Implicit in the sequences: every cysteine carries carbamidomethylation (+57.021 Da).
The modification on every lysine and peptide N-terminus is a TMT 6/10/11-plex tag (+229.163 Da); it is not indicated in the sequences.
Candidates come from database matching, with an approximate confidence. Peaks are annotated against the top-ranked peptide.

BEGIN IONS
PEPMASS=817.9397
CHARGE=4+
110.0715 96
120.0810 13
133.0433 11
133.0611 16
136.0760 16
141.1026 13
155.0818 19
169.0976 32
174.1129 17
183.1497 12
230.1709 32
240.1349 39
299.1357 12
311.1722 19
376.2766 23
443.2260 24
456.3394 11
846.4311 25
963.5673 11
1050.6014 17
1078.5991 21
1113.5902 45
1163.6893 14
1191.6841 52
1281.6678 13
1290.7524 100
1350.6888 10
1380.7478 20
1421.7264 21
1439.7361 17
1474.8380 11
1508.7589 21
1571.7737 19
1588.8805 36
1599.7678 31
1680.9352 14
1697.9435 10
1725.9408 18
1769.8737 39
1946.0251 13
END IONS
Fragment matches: {"y7": 846.4311, "y10 +PGI": 1113.5902, "y13 +GPI": 1380.7478, "b5": 1078.5991, "b6 +I": 1191.6841, "b7 +V": 1290.7524, "b9 +PS": 1474.8380, "b10 +N": 1588.8805, "b11 +H": 1725.9408, "b13 +YG": 1946.0251, "a5": 1050.6014, "a6": 1163.6893, "a11": 1697.9435, "internal GP": 155.0818, "internal PSN": 299.1357, "imm(H)": 110.0715, "imm(C(cam))": 133.0433, "imm(Y)": 136.0760, "cleaved tag": 230.1709}
Peptide matches:
- TKECTIVPSNHYGPIPGIPVGTMWR (prob. 0.90)
Modifications: only the fixed ones | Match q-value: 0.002 | Neutral mass: 3267.730 Da | Stretches of unproven order: T1-T5, P8-S9, P14-I15, P16-I18, P19-R25

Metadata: The sample was taken from Homo sapiens. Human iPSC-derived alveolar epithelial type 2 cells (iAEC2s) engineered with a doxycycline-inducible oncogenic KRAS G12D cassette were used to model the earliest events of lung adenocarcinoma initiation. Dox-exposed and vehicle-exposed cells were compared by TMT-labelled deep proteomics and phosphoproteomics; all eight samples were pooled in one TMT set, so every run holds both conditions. Sample details: strain: iPSC line with NKX2-1 GFP and SFTPC tdTomato reporters; material: iPSC-derived alveolar epithelial type 2 cells; genotype: doxycycline-inducible KRAS G12D in AAVS1; extract: whole proteome; tmt mix: doxycycline vs vehicle. The protease used was trypsin. The experiment used Q Exactive HF-X as its mass spectrometer. These are deconvoluted peaks, so an ion of higher charge, the precursor included, can appear at its 1+ m/z.